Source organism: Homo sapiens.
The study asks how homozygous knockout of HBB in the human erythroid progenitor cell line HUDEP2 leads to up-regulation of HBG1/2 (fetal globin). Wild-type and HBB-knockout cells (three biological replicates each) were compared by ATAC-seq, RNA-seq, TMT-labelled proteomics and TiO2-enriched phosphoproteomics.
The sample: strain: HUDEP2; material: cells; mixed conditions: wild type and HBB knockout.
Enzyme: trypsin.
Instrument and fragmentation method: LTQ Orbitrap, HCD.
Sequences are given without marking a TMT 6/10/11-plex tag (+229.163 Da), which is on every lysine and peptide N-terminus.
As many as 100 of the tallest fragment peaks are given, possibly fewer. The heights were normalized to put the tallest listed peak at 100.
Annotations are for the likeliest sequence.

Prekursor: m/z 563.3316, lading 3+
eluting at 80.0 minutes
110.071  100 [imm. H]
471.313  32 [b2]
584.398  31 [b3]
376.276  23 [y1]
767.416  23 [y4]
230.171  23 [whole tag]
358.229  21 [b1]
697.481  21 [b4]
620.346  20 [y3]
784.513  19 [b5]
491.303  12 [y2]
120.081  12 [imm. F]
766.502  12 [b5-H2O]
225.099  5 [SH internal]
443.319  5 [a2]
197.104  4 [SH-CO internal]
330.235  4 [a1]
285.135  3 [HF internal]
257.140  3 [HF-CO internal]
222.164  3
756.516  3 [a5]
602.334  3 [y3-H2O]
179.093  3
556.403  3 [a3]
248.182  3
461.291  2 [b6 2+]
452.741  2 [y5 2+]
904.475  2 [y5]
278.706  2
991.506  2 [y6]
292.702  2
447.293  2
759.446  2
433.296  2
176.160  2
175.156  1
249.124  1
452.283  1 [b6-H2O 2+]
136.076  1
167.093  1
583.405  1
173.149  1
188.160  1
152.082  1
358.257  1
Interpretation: QIILSHFEDK (0.99)
Formula: C72[13C]8H128N16[15N]2O21
Calculated mass: 1686.9711 Da
Intensity explained: 93%
Cleavages seen: 9 of 9
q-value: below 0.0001
Protein match: Bifunctional 3'-5' exonuclease/ATP-dependent helicase WRN (WRN, Q14191)
Protein positions: 911-920
Measured neutral mass: 1686.973 Da
Order not fixed by the main ion series: none